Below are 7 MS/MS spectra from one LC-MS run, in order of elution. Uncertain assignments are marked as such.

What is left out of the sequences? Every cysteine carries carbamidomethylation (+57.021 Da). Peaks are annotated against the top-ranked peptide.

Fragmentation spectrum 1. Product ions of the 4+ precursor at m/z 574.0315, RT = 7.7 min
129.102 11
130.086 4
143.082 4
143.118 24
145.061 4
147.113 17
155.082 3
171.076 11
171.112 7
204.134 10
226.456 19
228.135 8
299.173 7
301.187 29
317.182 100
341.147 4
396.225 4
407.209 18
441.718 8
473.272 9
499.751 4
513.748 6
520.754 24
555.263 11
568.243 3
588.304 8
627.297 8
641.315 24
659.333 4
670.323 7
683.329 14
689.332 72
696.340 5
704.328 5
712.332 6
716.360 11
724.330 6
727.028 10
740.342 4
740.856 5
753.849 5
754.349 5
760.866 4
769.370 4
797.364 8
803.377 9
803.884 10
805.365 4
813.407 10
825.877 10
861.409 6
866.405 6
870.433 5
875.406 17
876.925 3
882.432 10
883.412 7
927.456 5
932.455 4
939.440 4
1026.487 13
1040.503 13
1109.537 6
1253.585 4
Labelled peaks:
y1 +K 147.11
y2 +G 204.13
y3 +P[+15.9949] 317.18
y5 +GV 473.27
y6 +D 588.30
y7 +A 659.33
y8 +G 716.36
y9 +P 813.41
y9(2+) 407.21
y10 +G 870.43
y11 +G 927.46
y12 +P[+15.9949] 1040.50
y12(2+) 520.75
y21(3+) 641.32
y22(3+) +S 670.32
y23(3+) +G 689.33
y24(3+) +L 727.03
b3 +GGL 228.14
b11 939.44
b17(2+) 740.86
y1-18 129.10
y1-17 130.09
y3-18 299.17
y25-18(2+) 1109.54
P[+15.9949]G-28 internal 143.08
GL-28 internal 143.12
GS internal 145.06
GP internal 155.08
P[+15.9949]G internal 171.08
GL internal 171.11
PGAD internal 341.15
P[+15.9949]GPK internal 396.23
Best candidate: GGLGSP[+15.9949]GPKGDKGEP[+15.9949]GGPGADGVP[+15.9949]GK
Certainty: 0.60
Next best: other [0.40]
Measured neutral mass: 2292.097 Da

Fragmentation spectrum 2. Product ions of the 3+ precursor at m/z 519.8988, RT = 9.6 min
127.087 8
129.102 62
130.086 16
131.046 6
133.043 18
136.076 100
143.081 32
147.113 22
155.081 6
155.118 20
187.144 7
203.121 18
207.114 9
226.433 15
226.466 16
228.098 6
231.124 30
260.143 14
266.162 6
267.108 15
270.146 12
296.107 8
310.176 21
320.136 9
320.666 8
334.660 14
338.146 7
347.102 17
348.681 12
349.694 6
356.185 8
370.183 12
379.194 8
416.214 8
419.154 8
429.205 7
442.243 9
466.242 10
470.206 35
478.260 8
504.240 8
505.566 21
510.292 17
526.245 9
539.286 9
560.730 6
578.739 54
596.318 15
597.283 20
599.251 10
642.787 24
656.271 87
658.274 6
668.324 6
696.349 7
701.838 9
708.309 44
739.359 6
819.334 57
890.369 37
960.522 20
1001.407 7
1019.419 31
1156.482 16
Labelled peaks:
y1 +K 147.11
y2 +Y 310.18
y3 +C 470.21
y4 +E 599.25
y5 +G 656.27
y6 +Y 819.33
y7 +A 890.37
y8 +E 1019.42
y9 +H 1156.48
y9(2+) 578.74
y10(2+) +K 642.79
y11(2+) +M 708.31
b1 +[+43.0058]-V 143.08
b4(2+) +MKH 270.15
b5 +E 668.32
b5(2+) 334.66
b6 +A 739.36
b6(2+) 370.18
y1-18 129.10
y1-17 130.09
y8-18 1001.41
MK internal 260.14
KH internal 266.16
HE internal 267.11
HEA-18 internal 320.14
HEA internal 338.15
GEC internal 347.10
KHEA internal 466.24
MKHE internal 526.25
immonium C(cam) 133.04
immonium Y 136.08
Best candidate: [+43.0058]-VMKHEAYGECYK
Certainty: 0.90
Measured neutral mass: 1556.675 Da

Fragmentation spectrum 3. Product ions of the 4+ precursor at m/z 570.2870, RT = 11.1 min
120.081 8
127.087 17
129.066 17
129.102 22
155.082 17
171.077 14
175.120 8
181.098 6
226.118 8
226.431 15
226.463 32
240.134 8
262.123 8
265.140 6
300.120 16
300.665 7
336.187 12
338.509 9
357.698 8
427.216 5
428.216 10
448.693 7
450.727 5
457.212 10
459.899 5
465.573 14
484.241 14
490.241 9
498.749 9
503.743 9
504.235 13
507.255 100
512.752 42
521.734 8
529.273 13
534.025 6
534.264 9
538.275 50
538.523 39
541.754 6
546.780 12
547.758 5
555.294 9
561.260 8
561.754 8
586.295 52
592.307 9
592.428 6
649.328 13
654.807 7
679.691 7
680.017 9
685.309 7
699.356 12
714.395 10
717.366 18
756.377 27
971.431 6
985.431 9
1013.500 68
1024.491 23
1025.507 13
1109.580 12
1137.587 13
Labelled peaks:
y1 +R 175.12
y3(2+) +GE 181.10
y5 +PA 529.27
y5(2+) 265.14
y6 +G 586.30
y7 +K 714.40
y7(2+) 357.70
y9(2+) +GE 450.73
y10 +P[+15.9949] 1013.50
y10(2+) 507.26
y10(3+) 338.51
y12(2+) +GI 592.31
y13(2+) +N 649.33
y14(3+) +P 465.57
y21(3+) 679.69
y22(3+) +P[+15.9949] 717.37
y22(4+) 538.28
b2 +GA 129.07
b8 756.38
y10-17(2+) 498.75
GP-28 internal 127.09
GP internal 155.08
P[+15.9949]G internal 171.08
GPA internal 226.12
P[+15.9949]GE internal 300.12
P[+15.9949]GEK internal 428.22
immonium F 120.08
y22(4+) isotope 538.52
Best candidate: GAP[+15.9949]GFRGPAGPNGIP[+15.9949]GEKGPAGER
Certainty: 0.65
Next best: GAPGFRGP[+15.9949]AGPNGIP[+15.9949]GEKGPAGER [0.10]; other [0.25]
The doubt is over which residue is modified.
Measured neutral mass: 2277.119 Da

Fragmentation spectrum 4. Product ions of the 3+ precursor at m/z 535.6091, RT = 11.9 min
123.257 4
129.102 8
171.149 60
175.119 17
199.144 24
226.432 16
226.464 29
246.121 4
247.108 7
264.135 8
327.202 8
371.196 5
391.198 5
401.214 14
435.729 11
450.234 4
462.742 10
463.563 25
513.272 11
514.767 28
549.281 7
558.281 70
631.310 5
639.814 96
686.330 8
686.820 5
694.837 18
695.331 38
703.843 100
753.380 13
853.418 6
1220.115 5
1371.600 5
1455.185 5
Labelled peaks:
y1 +R 175.12
y3 +PE 401.21
y7(2+) 435.73
y9(2+) +GT 514.77
y10(2+) +S 558.28
y11(2+) +Y 639.81
y12(2+) +Q 703.84
y13(2+) +V 753.38
b2 +VV 199.14
b3 +Q 327.20
y10-18(2+) 549.28
y12-18(2+) 694.84
y12-17(2+) 695.33
a2 171.15
VQY internal 391.20
Best candidate: VVQYSGTGQQRPER
Certainty: 0.99
Measured neutral mass: 1603.805 Da

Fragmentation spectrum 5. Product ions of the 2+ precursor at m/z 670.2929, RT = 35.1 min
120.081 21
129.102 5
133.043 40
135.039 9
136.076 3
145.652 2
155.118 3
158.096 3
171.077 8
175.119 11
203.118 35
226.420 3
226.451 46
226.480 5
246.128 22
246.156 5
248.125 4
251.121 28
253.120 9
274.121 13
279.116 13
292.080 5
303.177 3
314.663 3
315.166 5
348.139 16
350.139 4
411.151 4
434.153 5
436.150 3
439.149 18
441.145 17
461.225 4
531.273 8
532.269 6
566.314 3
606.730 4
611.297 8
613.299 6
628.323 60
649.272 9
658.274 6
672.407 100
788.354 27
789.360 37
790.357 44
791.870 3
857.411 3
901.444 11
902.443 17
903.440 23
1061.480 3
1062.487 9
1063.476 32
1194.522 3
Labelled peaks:
y1 +R 175.12
y2 +A 246.16
y5 +PGM 531.27
y6 +P 628.32
y6(2+) 314.66
y7 +C 788.35
y8 +I 901.44
y9 +C 1061.48
b2 +FM 279.12
b3 +C 439.15
y6-17 611.30
a2 251.12
a3 411.15
CIC internal 434.15
immonium F 120.08
immonium C(cam) 133.04
Best candidate: FMCICPPGMAR
Certainty: 0.99
Measured neutral mass: 1338.571 Da

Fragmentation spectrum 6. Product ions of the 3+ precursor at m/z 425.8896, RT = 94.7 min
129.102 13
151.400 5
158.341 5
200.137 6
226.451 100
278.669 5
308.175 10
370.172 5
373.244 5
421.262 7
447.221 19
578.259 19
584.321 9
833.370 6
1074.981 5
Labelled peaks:
y4 447.22
y5 +M 578.26
b3 +VAH 308.18
b4 +L 421.26
b5 +Y 584.32
y1-18 129.10
Best candidate: VAHLYIMGNEK selected as M+1
Certainty: 0.99
Measured neutral mass: 1274.647 Da (M+1 peak)

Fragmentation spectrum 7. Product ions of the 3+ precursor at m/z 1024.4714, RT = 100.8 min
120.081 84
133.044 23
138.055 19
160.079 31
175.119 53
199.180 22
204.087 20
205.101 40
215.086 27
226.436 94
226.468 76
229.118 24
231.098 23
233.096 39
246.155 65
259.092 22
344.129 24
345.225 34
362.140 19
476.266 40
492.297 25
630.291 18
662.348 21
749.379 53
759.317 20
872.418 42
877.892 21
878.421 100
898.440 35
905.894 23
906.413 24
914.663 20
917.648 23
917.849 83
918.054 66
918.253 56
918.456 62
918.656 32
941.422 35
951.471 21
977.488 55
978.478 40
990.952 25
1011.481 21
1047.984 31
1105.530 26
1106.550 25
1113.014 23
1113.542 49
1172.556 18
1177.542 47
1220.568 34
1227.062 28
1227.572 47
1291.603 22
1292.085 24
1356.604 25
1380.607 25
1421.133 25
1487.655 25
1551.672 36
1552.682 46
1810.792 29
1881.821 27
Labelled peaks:
y1 +R 175.12
y2 +A 246.16
y3 +V 345.23
y4 +M 476.27
y5 +W 662.35
y6 +S 749.38
y7 +E 878.42
y8 +V 977.49
y9 +Q 1105.53
y10 +D 1220.57
y11 +C 1380.61
y13 +GN 1551.67
b5 630.29
b7 +LE 872.42
y21-18(2+) 1292.09
y22-17(2+) 1356.60
b10-17 1227.57
a2 199.18
immonium F 120.08
immonium C(cam) 133.04
y13 isotope 1552.68
Best candidate: ILDQCLELQMFQGNCDQVESWMVAR selected as M+1
Certainty: 0.98
Measured neutral mass: 3070.392 Da (M+1 peak)

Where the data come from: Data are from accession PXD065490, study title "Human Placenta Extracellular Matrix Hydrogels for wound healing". Source species: Homo sapiens. Conditions of this sample: material: decellularized placental extracellular matrix. Proteins were digested with trypsin. Spectra were acquired on Orbitrap Exploris 480.